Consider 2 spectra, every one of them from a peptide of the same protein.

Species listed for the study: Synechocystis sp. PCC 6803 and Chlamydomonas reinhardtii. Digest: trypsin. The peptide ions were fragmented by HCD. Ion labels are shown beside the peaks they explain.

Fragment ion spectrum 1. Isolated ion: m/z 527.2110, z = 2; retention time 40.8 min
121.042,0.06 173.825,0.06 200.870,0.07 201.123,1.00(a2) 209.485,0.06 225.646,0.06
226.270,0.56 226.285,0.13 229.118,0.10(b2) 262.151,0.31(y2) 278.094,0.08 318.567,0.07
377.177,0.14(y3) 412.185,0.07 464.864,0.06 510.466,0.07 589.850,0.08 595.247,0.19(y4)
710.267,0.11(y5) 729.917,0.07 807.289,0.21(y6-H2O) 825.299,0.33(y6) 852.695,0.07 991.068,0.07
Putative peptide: DLDDW[+31.9898]DSR (good, 90%)

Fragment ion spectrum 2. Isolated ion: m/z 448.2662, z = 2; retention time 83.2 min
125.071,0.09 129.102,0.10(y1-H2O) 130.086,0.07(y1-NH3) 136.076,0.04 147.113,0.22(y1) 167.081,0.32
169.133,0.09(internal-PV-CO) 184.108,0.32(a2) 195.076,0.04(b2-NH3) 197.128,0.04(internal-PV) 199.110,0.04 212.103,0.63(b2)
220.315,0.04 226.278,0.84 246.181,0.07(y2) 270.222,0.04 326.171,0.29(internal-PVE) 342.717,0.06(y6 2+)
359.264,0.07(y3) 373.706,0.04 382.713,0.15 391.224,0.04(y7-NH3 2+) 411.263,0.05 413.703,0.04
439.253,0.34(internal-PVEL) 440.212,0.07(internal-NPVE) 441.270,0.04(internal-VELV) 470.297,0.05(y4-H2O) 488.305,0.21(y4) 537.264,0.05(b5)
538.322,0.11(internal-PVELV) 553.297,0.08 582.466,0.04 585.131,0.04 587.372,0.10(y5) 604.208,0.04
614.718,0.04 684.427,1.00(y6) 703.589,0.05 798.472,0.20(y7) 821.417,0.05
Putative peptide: PNPVELVK (firm, 99%)

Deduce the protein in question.
Iron-sulfur cluster biosynthesis family (CHLRE_07g338350v5, A0A2K3DKE5, Chlamydomonas reinhardtii).

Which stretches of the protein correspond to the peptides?
PNPVELVK (100-107), DLDDWDSR (591-598).

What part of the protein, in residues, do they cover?
Coverage by residue: 16 of 638 (3%).